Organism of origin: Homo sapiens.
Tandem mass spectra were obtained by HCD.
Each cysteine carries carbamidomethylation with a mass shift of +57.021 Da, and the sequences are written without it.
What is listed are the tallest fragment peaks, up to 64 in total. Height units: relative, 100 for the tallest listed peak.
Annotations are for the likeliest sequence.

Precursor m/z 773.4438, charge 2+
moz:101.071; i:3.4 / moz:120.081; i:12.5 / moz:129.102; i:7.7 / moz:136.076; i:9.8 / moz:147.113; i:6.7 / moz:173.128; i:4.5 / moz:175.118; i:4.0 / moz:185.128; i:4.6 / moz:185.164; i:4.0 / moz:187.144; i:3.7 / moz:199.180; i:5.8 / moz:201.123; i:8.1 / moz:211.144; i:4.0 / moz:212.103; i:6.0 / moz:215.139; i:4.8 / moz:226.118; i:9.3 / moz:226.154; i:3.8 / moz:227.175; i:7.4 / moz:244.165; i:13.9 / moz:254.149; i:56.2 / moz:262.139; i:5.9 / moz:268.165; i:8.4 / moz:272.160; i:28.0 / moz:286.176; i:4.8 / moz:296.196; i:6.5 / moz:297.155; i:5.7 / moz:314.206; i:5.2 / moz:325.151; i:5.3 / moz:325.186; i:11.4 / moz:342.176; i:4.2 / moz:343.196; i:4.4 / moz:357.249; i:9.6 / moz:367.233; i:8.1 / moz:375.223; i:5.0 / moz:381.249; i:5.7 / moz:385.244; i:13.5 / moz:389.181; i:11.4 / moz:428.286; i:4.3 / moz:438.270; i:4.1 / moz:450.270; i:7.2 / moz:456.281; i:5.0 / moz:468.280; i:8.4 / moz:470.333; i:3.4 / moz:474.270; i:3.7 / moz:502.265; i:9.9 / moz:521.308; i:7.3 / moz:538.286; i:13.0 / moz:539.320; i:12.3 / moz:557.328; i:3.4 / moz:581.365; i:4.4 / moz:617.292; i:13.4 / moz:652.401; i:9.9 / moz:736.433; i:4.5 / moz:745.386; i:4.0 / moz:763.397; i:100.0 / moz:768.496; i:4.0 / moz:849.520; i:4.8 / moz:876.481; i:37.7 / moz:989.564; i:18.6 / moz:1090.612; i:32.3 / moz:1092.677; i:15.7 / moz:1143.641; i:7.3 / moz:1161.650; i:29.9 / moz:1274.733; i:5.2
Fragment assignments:
- y_1 +K, 147.113
- y_2 +D, 262.139
- y_3 +L, 375.223
- y_4 +Y, 538.286
- y_6 +PQ, 763.397
- y_7 +I, 876.481
- y_8 +I, 989.564
- y_9 +T, 1090.612
- y_10 +A, 1161.650
- y_11 +L, 1274.733
- b_3 +ASL, 272.160
- b_4 +L, 385.244
- b_5 +A, 456.281
- b_6 +T, 557.328
- y_1-H2O, 129.102
- y_6-H2O, 745.386
- y_10-H2O, 1143.641
- b_3-H2O, 254.149
- b_4-H2O, 367.233
- b_5-H2O, 438.270
- b_6-H2O, 539.320
- b_7-H2O, 652.401
- a_3, 244.165
- a_4, 357.249
- a_5, 428.286
- int. SL-CO, 173.128
- int. LA, 185.128
- int. TI-CO, 187.144
- int. LL-CO, 199.180
- int. SL, 201.123
- int. IP, 211.144
- int. TI, 215.139
- int. PQ, 226.118
- int. LL, 227.175
- int. LAT-H2O, 268.165
- int. LAT, 286.176
- int. SLL-H2O, 296.196
- int. SLL, 314.206
- int. PQY, 389.181
- int. IPQY, 502.265
- int. PQYLD, 617.292
- immonium Q, 101.071
- immonium Y, 136.076
Candidate sequences:
  ASLLATIIPQYLDK [0.99]
Calculated monoisotopic mass: 1544.8814 Da | Matched intensity: 81% | Bond coverage: 10 of 13 | Protein match: Aldehyde dehydrogenase, dimeric NADP-preferring (ALDH3A1, P30838) | Organism: Homo sapiens